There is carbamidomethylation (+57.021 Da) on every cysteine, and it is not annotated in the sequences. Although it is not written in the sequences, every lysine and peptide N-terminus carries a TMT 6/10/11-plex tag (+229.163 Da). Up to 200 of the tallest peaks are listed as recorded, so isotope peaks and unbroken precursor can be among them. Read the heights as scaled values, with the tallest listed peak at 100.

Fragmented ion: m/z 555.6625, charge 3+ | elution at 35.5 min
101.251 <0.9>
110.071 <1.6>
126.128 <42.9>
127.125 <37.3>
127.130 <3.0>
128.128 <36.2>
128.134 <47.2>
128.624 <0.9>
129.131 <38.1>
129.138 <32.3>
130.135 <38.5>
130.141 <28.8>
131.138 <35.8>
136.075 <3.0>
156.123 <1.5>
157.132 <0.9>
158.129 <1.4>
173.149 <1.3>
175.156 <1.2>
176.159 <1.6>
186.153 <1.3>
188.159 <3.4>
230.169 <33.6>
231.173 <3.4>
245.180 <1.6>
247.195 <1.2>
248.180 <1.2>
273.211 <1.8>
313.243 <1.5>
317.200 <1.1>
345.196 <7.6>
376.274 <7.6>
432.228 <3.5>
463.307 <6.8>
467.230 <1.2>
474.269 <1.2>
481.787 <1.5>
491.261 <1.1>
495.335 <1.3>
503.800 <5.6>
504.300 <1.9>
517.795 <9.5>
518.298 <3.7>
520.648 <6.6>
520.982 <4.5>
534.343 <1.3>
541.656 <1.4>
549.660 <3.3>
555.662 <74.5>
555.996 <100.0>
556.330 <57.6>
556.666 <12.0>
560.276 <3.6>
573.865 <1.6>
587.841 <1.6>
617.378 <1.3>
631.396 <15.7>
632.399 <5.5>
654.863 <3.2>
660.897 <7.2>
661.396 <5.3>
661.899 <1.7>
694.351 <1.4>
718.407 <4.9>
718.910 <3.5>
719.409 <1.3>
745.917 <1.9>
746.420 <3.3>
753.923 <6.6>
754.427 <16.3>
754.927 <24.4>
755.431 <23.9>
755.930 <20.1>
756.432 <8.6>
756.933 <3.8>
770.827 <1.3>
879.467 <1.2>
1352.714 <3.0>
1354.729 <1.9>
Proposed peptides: {"DSSGTKPASK": "99%"}
Calculated monoisotopic mass: 1663.9713 Da; Precursor mass error: -3.4 ppm; Matched intensity: 79%; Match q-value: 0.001; From protein: Host cell factor 1 (Hcfc1, Q61191); Species: Mus musculus
Fragment annotation:
- tag reporter, 126.128
- tag reporter, 127.125
- tag reporter, 127.130
- tag reporter, 128.128
- tag reporter, 128.134
- tag reporter, 129.131
- tag reporter, 129.138
- tag reporter, 130.135
- tag reporter, 130.141
- tag reporter, 131.138
- cleaved tag, 230.169
- cleaved tag iso1, 231.173
- a1, 317.200
- b1, 345.196
- y1, 376.274
- b2, 432.228
- y2, 463.307
- a3, 491.261
- b6 2+, 517.795
- b6 2+ iso1, 518.298
- y3, 534.343
- precursor-H2O 3+, 549.660
- precursor 3+, 555.662
- precursor 3+ iso1, 555.996
- precursor 3+ iso2, 556.330
- precursor 3+ iso3, 556.666
- y7 2+, 573.865
- y8 2+, 617.378
- y4, 631.396
- y4 iso1, 632.399
- y9 2+, 660.897
- y9 2+ iso1, 661.396
- y9 2+ iso2, 661.899

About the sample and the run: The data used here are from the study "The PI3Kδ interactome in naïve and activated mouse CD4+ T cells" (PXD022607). The sample was sourced from Mus musculus. Experimental condition: material: CD4+ T cell blasts; extract: streptavidin affinity purification; mixed: p110δ-AviTag vs control pull-down, unstimulated vs TCR-stimulated. Digestion protease: trypsin. These are HCD spectra acquired on Q Exactive Plus.